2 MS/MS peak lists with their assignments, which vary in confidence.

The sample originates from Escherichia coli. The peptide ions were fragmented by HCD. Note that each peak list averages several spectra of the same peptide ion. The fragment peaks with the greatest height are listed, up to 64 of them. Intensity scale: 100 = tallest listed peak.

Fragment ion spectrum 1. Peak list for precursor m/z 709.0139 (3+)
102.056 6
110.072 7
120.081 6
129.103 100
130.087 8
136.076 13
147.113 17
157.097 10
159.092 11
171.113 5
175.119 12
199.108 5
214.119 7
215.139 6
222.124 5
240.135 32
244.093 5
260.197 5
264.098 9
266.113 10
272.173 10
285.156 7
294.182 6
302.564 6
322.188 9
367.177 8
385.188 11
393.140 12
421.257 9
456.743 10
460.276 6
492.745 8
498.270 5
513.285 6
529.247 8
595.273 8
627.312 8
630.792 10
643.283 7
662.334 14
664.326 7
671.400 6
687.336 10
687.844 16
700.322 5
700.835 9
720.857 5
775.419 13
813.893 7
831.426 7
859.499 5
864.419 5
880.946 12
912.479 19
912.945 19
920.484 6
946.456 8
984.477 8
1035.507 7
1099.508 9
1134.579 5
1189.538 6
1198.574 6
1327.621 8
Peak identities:
147.113 y1
294.182 y2
984.477 y9
492.745 y9^2
1099.508 y10
1198.574 y11
1327.621 y12
720.857 y13^2
813.893 y14^2
864.419 y15^2
912.945 y16^2
129.103 y1-H2O
130.087 y1-NH3
664.326 y6-CH4SO
920.484 y9-CH4SO
1035.507 y10-CH4SO
1134.579 y11-CH4SO
880.946 y16-CH4SO^2
102.056 immonium E
120.081 immonium F
159.092 immonium W
Top hit: [Carbamyl]-EKPTWLEVDAGKM[Oxidation]EGTFK
Conf.: 70%
Next best: EK[Carbamyl]PTWLEVDAGKM[Oxidation]EGTFK (25%)

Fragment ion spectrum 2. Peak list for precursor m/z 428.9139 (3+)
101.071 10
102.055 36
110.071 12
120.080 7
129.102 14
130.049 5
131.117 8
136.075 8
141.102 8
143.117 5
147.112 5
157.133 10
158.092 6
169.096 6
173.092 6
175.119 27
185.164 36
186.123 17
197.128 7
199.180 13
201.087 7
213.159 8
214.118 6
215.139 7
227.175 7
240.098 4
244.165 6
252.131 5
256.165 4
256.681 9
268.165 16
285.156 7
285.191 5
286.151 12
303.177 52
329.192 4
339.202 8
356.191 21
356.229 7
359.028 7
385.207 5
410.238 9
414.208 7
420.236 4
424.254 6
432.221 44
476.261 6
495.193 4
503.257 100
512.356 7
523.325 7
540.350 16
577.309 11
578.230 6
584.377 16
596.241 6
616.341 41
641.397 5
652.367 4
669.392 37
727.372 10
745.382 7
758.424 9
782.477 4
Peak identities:
175.119 y1
303.177 y2
432.221 y3
503.257 y4
252.131 y4^2
616.341 y5
745.382 y6
285.191 b2
356.229 b3
540.350 b5
669.392 b6
782.477 b7
158.092 y1-NH3
286.151 y2-NH3
414.208 y3-H2O
727.372 y6-H2O
268.165 b2-NH3
339.202 b3-NH3
410.238 b4-NH3
523.325 b5-NH3
652.367 b6-NH3
512.356 a5
641.397 a6
173.092 internal AE-CO
201.087 internal AE
256.165 internal AAL
385.207 internal AALE
101.071 immonium Q
102.055 immonium E
Top hit: VK[Carbamidomethyl]AALELAEQR
Conf.: 65%
Next best: [Carbamidomethyl]-VKAALELAEQR (25%)